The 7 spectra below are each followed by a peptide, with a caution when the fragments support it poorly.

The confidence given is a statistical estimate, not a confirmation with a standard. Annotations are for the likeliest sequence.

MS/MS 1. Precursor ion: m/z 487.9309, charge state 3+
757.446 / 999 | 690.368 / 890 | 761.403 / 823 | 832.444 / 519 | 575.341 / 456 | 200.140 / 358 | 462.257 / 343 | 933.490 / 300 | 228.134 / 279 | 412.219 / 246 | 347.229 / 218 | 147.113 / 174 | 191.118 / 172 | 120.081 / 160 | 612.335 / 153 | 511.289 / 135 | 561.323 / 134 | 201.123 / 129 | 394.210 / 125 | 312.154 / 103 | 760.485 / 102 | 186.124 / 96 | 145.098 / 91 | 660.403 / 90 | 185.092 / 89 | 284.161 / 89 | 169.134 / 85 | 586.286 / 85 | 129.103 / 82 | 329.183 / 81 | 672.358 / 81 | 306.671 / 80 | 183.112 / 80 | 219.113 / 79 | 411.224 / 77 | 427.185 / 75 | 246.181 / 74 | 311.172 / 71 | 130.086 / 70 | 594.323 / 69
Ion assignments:
m/z 147.11: y1 +K
m/z 246.18: y2 +V
m/z 347.23: y3 +T
m/z 462.26: y4 +D
m/z 575.34: y5 +L
m/z 690.37: y6 +D
m/z 761.40: y7 +A
m/z 832.44: y8 +A
m/z 933.49: y9 +T
m/z 228.13: b2 +NL
m/z 329.18: b3 +T
m/z 129.10: y1-H2O
m/z 130.09: y1-NH3
m/z 672.36: y6-H2O
m/z 311.17: b3-H2O
m/z 312.15: b3-NH3
m/z 412.22: b4-H2O
m/z 511.29: b5-H2O
m/z 612.34: b6-H2O
m/z 200.14: a2
m/z 183.11: int. TV-H2O
m/z 201.12: int. TV
Ranked matches:
1) NLTTVTAADLDTVK (very strong, 99%)
Calculated mass: 1460.7722 Da | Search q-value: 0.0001 | Neutral mass: 1460.771 Da

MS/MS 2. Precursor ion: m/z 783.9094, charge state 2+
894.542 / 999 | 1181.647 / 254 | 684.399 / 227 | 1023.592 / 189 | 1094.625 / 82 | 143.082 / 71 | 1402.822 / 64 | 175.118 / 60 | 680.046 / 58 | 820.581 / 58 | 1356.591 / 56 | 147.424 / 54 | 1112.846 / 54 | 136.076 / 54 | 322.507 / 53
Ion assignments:
m/z 175.12: y1 +R
m/z 684.40: y6
m/z 894.54: y8 +PL
m/z 1023.59: y9 +E
m/z 1094.63: y10 +A
m/z 1181.65: y11 +S
m/z 143.08: b2 +AA
Ranked matches:
1) AADGASAEPLPGELLR (strong, 90%)
Calculated mass: 1565.8049 Da | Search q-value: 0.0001 | Neutral mass: 1565.804 Da

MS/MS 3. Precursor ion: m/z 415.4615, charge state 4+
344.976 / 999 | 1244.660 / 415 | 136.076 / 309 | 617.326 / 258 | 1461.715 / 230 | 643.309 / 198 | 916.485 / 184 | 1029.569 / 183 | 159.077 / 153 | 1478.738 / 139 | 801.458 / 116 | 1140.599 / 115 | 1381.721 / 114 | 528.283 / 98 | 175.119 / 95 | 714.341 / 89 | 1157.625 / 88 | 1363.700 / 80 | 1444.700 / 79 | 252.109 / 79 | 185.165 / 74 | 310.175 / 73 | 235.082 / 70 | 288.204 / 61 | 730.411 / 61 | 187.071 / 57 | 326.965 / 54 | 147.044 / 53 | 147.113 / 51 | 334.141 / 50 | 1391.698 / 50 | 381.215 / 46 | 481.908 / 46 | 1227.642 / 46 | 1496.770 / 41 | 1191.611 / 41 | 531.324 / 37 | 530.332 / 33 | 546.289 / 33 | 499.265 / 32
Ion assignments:
m/z 175.12: y1 +R
m/z 288.20: y2 +I
m/z 530.33: y4 +EI
m/z 801.46: y6 +RD
m/z 916.49: y7 +D
m/z 1029.57: y8 +I
m/z 1157.63: y9 +Q
m/z 1244.66: y10 +S
m/z 1381.72: y11 +H
m/z 1140.60: y9-NH3
m/z 1227.64: y10-NH3
m/z 1363.70: y11-H2O
m/z 1478.74: y12-NH3
m/z 136.08: immonium Y
Ranked matches:
1) YNHSQIDRDEIIR (very strong, 99%)
Calculated mass: 1657.8172 Da | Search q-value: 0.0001 | Neutral mass: 1657.817 Da

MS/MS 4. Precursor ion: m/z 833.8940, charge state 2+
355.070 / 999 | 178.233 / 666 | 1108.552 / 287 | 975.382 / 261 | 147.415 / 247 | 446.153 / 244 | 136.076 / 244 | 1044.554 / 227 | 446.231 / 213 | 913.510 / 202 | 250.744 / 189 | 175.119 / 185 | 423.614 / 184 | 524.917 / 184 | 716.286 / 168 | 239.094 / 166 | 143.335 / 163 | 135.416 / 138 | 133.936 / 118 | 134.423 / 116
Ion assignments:
m/z 175.12: y1 +R
m/z 446.23: y4 +PSS
m/z 1108.55: y10
m/z 446.15: b4
m/z 1044.55: y10-CH4SO
Ranked matches:
1) NDTDIM[Oxidation]SLLAMPSSR (weak, 50%)
2) NDTDIMSLLAM[Oxidation]PSSR (weak, 40%)
The peaks do not settle the modification site.
Neutral mass: 1665.773 Da

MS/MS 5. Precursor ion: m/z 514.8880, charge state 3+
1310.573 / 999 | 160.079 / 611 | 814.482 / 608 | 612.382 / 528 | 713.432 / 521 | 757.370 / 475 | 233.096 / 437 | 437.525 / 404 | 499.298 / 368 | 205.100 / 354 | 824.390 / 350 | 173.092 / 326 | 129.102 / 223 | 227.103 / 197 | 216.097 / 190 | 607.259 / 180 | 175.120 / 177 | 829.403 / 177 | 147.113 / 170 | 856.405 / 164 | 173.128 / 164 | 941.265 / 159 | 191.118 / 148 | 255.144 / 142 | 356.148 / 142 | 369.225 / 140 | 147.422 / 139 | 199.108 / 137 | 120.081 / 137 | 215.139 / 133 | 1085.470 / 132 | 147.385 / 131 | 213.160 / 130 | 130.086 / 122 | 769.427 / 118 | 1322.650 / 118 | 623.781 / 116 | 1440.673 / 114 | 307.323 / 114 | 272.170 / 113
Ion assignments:
m/z 147.11: y1 +K
m/z 824.39: y7
m/z 607.26: y10 2+ +EEM
m/z 1310.57: y11 +P
m/z 437.53: y11 3+
m/z 233.10: b2 +MT
m/z 129.10: y1-H2O
m/z 130.09: y1-NH3
m/z 205.10: a2
m/z 356.15: int. PEE
Ranked matches:
1) MTPEEMASDEM[Oxidation]KK (strong, 85%)
Calculated mass: 1541.6412 Da | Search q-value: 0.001 | Neutral mass: 1541.642 Da

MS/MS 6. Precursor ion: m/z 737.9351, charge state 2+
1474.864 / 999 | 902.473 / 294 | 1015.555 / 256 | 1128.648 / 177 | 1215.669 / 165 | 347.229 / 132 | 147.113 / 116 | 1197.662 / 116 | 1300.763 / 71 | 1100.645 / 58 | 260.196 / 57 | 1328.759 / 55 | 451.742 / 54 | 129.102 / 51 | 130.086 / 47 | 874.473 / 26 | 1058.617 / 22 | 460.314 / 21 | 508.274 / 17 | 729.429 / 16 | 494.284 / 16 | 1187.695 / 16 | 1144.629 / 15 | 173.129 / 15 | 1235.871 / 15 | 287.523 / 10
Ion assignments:
m/z 147.11: y1 +K
m/z 260.20: y2 +L
m/z 347.23: y3 +S
m/z 460.31: y4 +I
m/z 1058.62: y9
m/z 902.47: b7
m/z 451.74: b7 2+
m/z 1015.56: b8 +I
m/z 508.27: b8 2+
m/z 1128.65: b9 +I
m/z 1215.67: b10 +S
m/z 1328.76: b11 +L
m/z 129.10: y1-H2O
m/z 130.09: y1-NH3
m/z 1197.66: b10-H2O
m/z 874.47: a7
m/z 1100.65: a9
m/z 1300.76: a11
m/z 729.43: p-NH3 2+
m/z 1474.86: p
Ranked matches:
1) IFRLENEIISLK (very strong, 99%)
Calculated mass: 1473.8555 Da | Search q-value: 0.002 | Neutral mass: 1473.856 Da

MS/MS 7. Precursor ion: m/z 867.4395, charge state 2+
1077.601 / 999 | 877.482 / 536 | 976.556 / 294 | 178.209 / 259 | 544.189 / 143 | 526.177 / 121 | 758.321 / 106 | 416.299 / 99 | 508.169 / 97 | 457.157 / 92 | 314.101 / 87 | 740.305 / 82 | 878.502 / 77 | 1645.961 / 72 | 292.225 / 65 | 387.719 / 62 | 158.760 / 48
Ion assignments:
m/z 416.30: y3 +LRK
m/z 877.48: y7
m/z 976.56: y8 +V
m/z 1077.60: y9 +T
m/z 457.16: b4
m/z 544.19: b5 +S
m/z 758.32: b7 +IT
m/z 526.18: b5-H2O
m/z 740.31: b7-H2O
Ranked matches:
1) [Gln->pyro-Glu]-QTDESITVAFQDLRK (strong, 90%)
Calculated mass: 1732.8632 Da | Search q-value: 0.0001 | Neutral mass: 1732.864 Da

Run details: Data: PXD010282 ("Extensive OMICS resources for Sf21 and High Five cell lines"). Organisms in this study: Spodoptera frugiperda and Trichoplusia ni. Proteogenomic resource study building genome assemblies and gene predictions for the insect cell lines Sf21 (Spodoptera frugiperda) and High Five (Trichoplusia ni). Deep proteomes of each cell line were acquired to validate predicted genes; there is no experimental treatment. The enzyme used for digestion was trypsin. Processing: isotope clusters collapsed and converted to charge 1; other peaks left as measured.